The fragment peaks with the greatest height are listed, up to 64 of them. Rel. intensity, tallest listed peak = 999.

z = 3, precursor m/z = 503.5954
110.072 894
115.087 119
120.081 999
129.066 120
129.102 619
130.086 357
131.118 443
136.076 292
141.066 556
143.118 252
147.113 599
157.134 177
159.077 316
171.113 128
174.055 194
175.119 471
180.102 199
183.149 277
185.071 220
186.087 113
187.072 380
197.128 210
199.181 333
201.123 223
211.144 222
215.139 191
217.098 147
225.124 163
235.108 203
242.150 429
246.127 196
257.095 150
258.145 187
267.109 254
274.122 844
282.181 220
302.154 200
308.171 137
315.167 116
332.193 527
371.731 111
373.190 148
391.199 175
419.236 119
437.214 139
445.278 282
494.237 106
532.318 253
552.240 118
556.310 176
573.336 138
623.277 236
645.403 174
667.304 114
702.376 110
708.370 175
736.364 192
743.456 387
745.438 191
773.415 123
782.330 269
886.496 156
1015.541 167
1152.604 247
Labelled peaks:
y1	147.113
y3	332.193
y4	445.278
y5	573.336
y6	702.376
y7	773.415
y8	886.496
y9	1015.541
y10	1152.604
b2	187.072
b5	494.237
b6	623.277
b7	736.364
y1-H2O	129.102
y1-NH3	130.086
y2-NH3	258.145
y3-NH3	315.167
y5-NH3	556.310
a2	159.077
a7	708.370
int AVH	308.171
int AVHE	437.214
immonium H	110.072
Candidates: {"AN[Deamidated]AVHELAEQIGQK": "98%"}
Modified residues: deamidation on N2; Calculated mass: 1507.7631 Da; Error: +0.9 ppm; Backbone bonds with an ion: 10 of 13; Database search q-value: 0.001; Observed mass: 1507.764 Da

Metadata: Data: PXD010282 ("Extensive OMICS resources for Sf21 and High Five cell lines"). Species in the dataset: Spodoptera frugiperda and Trichoplusia ni. Recorded for this sample: strain: Sf21; material: cells; extract: tryptic peptides, high pH reversed-phase prefractionated; method: MaxQuant Andromeda peak list, HCD FTMS. Peptides were generated by digestion with trypsin. Note that fragments of known charge are reported as if singly charged.